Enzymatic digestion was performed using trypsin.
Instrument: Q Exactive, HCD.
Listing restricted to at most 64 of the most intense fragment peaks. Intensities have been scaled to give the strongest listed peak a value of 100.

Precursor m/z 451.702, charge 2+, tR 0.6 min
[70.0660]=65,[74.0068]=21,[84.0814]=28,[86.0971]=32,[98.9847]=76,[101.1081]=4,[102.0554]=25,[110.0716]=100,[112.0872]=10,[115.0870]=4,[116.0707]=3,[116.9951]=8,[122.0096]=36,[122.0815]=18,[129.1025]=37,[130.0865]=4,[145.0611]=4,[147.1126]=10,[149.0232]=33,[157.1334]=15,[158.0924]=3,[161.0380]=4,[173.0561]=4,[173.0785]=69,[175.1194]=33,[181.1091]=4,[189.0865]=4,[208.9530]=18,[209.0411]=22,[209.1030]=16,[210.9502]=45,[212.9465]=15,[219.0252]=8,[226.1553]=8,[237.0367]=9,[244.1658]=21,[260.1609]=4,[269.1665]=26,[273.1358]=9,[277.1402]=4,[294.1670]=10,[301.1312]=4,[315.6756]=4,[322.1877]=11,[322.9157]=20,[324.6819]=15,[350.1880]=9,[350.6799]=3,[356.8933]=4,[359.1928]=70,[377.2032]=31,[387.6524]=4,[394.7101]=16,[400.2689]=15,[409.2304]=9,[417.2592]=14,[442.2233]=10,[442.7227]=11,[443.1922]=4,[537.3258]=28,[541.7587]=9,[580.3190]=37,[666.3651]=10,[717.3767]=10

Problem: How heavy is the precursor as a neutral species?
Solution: Take the m/z, subtract 1.00728, multiply what remains by 2, and you get 901.389 Da.

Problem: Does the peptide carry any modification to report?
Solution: Yes, modified as follows: methylthio (MMTS) blocking on C1.

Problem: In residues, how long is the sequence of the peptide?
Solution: 7 residues long.

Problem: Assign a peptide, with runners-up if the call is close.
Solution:
1) C(+45.99)SEHRPK (0.99)

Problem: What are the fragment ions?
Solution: 110.0716 (imm(H)), 70.0660 (imm(P)), 129.1025 (y1-H2O), 122.0096 (a1), 377.2032 (y6(2+)), 537.3258 (y4), 84.0814 (imm(K-NH3)), 269.1665 (y4(2+)), 102.0554 (imm(E)), 209.0411 (a2), 244.1658 (y2), 400.2689 (y3), 324.6819 (y5-H2O(2+)), 147.1126 (y1), 666.3651 (y5), 112.0872 (imm(R-NH3)), 237.0367 (b2), 219.0252 (b2-H2O), 226.1553 (y2-H2O), 130.0865 (y1-NH3), 443.1922 (precursor-NH3(2+)), 101.1081 (imm(K))

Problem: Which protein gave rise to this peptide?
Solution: High mobility group protein B2 (HMGB2, P26583), residues 106 to 112.

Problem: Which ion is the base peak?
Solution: The ion observed at m/z 110.0716 is imm(H). It represents the immonium ion of histidine.